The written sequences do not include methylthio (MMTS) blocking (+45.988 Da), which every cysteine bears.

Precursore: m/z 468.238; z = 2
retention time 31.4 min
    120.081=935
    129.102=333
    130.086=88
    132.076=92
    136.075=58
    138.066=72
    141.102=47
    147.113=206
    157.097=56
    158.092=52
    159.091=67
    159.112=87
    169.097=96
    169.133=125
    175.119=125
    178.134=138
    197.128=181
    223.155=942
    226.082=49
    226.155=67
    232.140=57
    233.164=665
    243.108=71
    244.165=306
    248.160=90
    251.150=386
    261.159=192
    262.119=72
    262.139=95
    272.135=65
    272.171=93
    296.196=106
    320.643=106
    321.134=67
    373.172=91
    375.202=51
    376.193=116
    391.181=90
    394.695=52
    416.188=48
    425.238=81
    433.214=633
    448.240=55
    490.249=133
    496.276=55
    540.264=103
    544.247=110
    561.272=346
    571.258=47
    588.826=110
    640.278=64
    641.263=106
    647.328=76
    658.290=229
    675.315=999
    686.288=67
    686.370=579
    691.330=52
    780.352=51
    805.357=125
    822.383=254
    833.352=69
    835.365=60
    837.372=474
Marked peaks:
- 675.315: y7
- 120.081: Imm-F
- 233.164: a2
- 433.214: y5
- 561.272: y6
- 822.383: y8
- 658.290: y7-NH3
- 261.159: b2
- 805.357: y8-NH3
- 175.119: y1
- 376.193: y4
- 544.247: y6-NH3
- 262.119: int FN
- 243.108: int NQ
- 272.135: y6-H2O(2+)
- 232.140: y2
- 158.092: y1-NH3
- 375.202: b3
- 416.188: y5-NH3
Best hit: LFNQGGSGR - secure, 99%
Molecular formula: C39H62N14O13; Intensity explained: 45%; Backbone bonds with an ion: 7 of 8; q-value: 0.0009; Source protein: LysM domain-containing protein (AXG93_4448s1050, A0A176VD03); Protein's organism: Marchantia polymorpha

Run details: Biological source: Marchantia polymorpha. Proteolysis: trypsin. Measured on Orbitrap Exploris 480 (HCD).